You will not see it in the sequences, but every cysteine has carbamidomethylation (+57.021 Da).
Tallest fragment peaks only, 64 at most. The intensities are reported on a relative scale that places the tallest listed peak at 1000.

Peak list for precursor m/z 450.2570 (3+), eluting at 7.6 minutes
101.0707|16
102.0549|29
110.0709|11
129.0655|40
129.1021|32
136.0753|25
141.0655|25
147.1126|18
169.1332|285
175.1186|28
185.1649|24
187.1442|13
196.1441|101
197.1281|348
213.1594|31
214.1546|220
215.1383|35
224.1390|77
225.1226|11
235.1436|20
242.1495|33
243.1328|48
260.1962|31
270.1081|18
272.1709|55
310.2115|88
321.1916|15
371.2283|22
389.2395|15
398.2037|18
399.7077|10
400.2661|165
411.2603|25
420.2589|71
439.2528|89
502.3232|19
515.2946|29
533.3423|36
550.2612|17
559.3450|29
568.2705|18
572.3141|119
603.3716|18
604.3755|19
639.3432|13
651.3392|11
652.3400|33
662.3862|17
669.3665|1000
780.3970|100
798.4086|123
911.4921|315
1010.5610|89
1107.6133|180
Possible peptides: {"QLPVLEPGDKPR": "99%"}
Modifications: none; Calculated monoisotopic mass: 1347.7510 Da; Explained intensity: 88%; Measured neutral mass: 1347.749 Da
Annotated peaks: 101.0707 [a1]; 102.0549 [immonium E]; 169.1332 [internal PV-CO]; 175.1186 [y1]; 185.1649 [internal VL-CO]; 197.1281 [internal PV]; 213.1594 [internal VL]; 214.1546 [a2]; 215.1383 [internal LE-CO]; 224.1390 [b2-H2O]; 225.1226 [b2-NH3]; 242.1495 [b2]; 243.1328 [internal LE]; 270.1081 [internal PGD]; 272.1709 [y2]; 310.2115 [internal LPV]; 321.1916 [b3-H2O]; 398.2037 [internal PGDK]; 399.7077 [y7²⁺]; 400.2661 [y3]; 420.2589 [b4-H2O]; 439.2528 [internal PVLE]; 515.2946 [y4]; 533.3423 [b5-H2O]; 572.3141 [y5]; 652.3400 [y6-NH3]; 662.3862 [b6-H2O]; 669.3665 [y6]; 780.3970 [y7-H2O]; 798.4086 [y7]; 911.4921 [y8]; 1010.5610 [y9]; 1107.6133 [y10]

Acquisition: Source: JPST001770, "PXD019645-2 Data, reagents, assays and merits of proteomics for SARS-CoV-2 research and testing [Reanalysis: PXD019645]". Digest: trypsin. Run on Orbitrap Fusion Lumos.